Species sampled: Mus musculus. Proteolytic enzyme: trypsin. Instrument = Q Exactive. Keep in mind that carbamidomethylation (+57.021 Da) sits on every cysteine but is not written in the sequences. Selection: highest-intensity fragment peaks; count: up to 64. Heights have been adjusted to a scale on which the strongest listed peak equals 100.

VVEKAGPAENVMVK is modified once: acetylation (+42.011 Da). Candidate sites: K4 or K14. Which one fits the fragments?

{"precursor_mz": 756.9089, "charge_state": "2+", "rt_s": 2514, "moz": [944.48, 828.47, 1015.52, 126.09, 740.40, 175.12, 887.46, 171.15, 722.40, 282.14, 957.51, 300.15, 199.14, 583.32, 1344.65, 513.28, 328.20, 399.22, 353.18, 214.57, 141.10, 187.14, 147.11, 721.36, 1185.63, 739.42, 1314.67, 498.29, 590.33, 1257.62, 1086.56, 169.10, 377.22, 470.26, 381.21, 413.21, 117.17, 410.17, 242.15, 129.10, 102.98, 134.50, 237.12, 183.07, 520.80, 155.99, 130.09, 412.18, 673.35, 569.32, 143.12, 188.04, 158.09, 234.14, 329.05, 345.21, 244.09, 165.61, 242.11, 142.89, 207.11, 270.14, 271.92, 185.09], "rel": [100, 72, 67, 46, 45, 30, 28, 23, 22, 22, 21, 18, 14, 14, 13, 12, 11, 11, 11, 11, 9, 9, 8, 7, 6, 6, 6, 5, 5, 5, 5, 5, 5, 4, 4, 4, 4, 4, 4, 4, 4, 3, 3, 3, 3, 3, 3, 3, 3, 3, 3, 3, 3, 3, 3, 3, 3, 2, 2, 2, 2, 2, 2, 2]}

The modification is assigned to K4: VVEK[+42.0106]AGPAENVMVK. The ions y8 at 887.46, y9 at 944.48 and y10 at 1015.52 fit K4 and not K14.

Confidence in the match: 0.99
Fragment annotation:
y1	147.11
y3	377.22
y5	590.33
y8	887.46
y9	944.48
y10	1015.52
y11	1185.63
y12	1314.67
b2	199.14
b4	498.29
b5	569.32
y1-H2O	129.10
y1-NH3	130.09
a2	171.15
int. VEK[+42.0106]-H2O	381.21
int. VEK[+42.0106]	399.22
int. PAEN	412.18
int. VEK[+42.0106]A	470.26
immonium K(ac)-NH3	126.09
immonium K(ac)	143.12